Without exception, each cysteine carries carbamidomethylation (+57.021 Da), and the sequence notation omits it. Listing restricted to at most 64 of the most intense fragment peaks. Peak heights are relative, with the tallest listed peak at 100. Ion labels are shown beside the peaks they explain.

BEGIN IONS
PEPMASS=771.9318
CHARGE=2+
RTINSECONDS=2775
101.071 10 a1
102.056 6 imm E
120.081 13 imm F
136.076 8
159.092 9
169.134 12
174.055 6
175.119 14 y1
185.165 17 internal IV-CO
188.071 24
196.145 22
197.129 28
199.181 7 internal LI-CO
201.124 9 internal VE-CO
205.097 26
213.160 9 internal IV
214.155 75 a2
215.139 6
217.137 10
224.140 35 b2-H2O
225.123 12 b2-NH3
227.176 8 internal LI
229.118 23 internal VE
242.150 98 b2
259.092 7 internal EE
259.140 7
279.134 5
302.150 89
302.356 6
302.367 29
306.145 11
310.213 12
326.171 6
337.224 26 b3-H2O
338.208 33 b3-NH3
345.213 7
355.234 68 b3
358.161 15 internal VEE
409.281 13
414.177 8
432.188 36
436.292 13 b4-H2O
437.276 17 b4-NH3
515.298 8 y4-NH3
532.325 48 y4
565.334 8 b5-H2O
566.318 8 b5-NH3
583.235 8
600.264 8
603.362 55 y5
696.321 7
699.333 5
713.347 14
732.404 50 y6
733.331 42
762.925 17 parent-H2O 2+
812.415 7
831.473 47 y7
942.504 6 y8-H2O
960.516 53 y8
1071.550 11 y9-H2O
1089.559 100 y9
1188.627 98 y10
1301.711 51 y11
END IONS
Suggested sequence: QLIVEEVEAPLFR (prob. 99%)
Mods: none
Chemical formula: C71H115N17O21
Backbone bonds with an ion: 9 of 12
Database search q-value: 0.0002
Peptide ends: one end was not made by the enzyme
Order not fixed by the main ion series: Q1-L2, P10-F12

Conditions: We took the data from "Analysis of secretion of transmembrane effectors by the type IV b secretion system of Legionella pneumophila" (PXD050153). Organism(s): Legionella pneumophila. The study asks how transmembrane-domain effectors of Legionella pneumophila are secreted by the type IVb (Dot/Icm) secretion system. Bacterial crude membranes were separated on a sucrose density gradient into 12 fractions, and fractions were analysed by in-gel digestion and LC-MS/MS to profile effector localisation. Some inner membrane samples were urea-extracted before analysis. The digesting enzyme was trypsin. Run on Q Exactive, fragmented with HCD.